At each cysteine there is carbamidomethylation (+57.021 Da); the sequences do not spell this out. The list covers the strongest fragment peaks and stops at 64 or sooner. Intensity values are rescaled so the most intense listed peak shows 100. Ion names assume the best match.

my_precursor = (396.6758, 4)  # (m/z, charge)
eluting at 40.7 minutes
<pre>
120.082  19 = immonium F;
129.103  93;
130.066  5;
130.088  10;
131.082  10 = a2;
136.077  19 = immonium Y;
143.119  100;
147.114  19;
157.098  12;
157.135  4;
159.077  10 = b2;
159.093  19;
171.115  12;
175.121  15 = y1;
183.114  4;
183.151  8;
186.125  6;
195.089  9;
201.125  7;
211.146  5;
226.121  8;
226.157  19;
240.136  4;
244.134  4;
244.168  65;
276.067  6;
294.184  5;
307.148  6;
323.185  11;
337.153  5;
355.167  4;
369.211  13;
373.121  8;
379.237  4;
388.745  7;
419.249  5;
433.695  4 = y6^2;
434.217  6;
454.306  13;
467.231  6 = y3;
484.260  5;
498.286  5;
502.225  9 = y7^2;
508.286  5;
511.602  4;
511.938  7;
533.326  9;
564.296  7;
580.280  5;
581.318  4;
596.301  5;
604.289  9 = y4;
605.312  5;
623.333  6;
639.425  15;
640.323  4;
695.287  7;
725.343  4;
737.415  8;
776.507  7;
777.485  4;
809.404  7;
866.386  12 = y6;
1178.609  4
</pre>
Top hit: GTYQMHFDHYER, high
Mass error: +7.4 ppm; Observed mass: 1582.674 Da; Order not fixed by the main ion series: G1-T2, Y3-M5, F7-D8, Y10-E11

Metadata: Enzyme: trypsin. Instrument: Orbitrap Fusion Lumos, HCD.